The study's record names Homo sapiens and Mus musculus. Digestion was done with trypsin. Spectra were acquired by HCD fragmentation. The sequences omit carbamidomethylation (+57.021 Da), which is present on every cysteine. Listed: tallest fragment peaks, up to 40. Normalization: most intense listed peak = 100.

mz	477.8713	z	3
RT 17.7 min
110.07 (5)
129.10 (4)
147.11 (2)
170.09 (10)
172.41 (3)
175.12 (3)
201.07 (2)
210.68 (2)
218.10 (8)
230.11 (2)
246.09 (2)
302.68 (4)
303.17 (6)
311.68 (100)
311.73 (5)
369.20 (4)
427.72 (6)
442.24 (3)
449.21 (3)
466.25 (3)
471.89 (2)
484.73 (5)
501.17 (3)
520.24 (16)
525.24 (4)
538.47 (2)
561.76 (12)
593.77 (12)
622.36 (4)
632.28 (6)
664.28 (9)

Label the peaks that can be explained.
175.12: y1 +R | 369.20: y3 +HG | 622.36: y5 +PR | 311.68: y5²⁺ | 449.21: y7²⁺ +CD | 484.73: y8²⁺ +A | 520.24: y9²⁺ +A | 593.77: y10²⁺ +M(ox) | 246.09: b2 +NM | 303.17: y5-NH3²⁺ | 561.76: y10-CH4SO²⁺ | 218.10: a2 | 110.07: imm. H

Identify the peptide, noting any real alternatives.
1) NMM(ox)AACDPRHGR 0.99

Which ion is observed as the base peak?
At m/z 311.68 the ion is y5²⁺, which denotes the last 5 residues (PRHGR), charge 2+.

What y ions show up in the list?
y1, y3, y5, y7, y8, y9 and y10.

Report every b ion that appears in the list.
b2.